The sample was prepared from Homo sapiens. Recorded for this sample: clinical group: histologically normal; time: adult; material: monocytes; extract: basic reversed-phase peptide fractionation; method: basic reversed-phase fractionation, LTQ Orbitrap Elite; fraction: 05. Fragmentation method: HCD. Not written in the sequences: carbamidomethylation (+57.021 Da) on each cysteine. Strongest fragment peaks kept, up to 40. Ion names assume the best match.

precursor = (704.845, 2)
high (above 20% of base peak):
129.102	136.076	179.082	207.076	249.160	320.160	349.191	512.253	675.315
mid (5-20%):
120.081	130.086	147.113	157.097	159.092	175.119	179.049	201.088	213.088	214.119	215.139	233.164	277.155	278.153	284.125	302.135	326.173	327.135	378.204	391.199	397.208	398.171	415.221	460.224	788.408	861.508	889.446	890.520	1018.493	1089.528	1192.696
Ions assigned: {"147.11": "y_1 +K", "278.15": "y_2 +M", "349.19": "y_3 +A", "512.25": "y_4 +Y", "675.32": "y_5 +Y", "788.41": "y_6 +L", "889.45": "y_7 +T", "1018.49": "y_8 +E", "1089.53": "y_9 +A", "207.08": "b_1 +[+43.0058]-Y", "320.16": "b_2 +L", "391.20": "b_3 +A", "129.10": "y_1-H2O", "130.09": "y_1-NH3", "179.08": "a_1", "201.09": "internal AE", "215.14": "internal TL", "249.16": "internal LY-CO", "277.16": "internal LY", "284.13": "internal AET-H2O", "302.14": "internal AET", "327.14": "internal YY", "378.20": "internal TLY", "398.17": "internal YYA", "415.22": "internal LAET", "136.08": "Imm-Y"}
Matches:
1) [+43.0058]-YLAETLYYAMK [secure]
Monoisotopic mass: 1407.6744 Da
Cleavages seen: 10 of 10
Protein: Annexin A5 (ANXA5, P08758)
Measured neutral mass: 1407.675 Da
Stretches of unproven order: none